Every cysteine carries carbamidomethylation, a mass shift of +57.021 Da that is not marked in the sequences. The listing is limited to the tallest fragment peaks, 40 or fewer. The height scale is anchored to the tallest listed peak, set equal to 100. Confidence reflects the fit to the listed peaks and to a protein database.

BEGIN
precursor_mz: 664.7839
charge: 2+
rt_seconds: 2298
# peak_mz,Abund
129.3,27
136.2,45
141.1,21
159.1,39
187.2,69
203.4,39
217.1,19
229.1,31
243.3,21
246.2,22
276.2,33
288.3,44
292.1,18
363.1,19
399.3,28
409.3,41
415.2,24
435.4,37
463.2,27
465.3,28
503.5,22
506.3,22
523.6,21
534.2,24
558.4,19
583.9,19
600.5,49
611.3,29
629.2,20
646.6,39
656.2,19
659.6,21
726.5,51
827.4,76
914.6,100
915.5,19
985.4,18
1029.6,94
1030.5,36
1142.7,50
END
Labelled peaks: 136.2 (imm(Y)), 159.1 (a2), 187.2 (b2), 246.2 (y2), 409.3 (y3), 415.2 (b4), 506.3 (y4-H2O or y9-H2O²⁺), 611.3 (y5), 656.2 (precursor-H2O²⁺), 726.5 (y6), 827.4 (y7), 914.6 (y8), 915.5 (y8 M+1), 1029.6 (y9), 1030.5 (y9 M+1), 1142.7 (y10)
Peptide matches:
#1 GELDSTDSDYAR (confidence 99%)
Formula: C53H81N15O25
Calculated mass: 1327.5528 Da
Error: +0.3 ppm
Explained intensity: 53%
Cleavages seen: 8 of 11
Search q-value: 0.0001
Protein match: Chaperonin GroEL (groEL, Q9RWQ9)
Location: 349-360
Organism: Deinococcus radiodurans
Measured neutral mass: 1327.553 Da

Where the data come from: The sample was sourced from Deinococcus radiodurans R1 = ATCC 13939 = DSM 20539. Sample conditions: strain: R1 (ATCC 13939); material: whole-cell lysate; genotype: wild type; treatment: 8-oxoG-modified RNA bait; medium: TGY; time: harvested at OD600 0.8; extract: RNA affinity pull-down eluate. Protease: trypsin. Fragmentation used: HCD. Fragment tolerance: 0.5 m/z.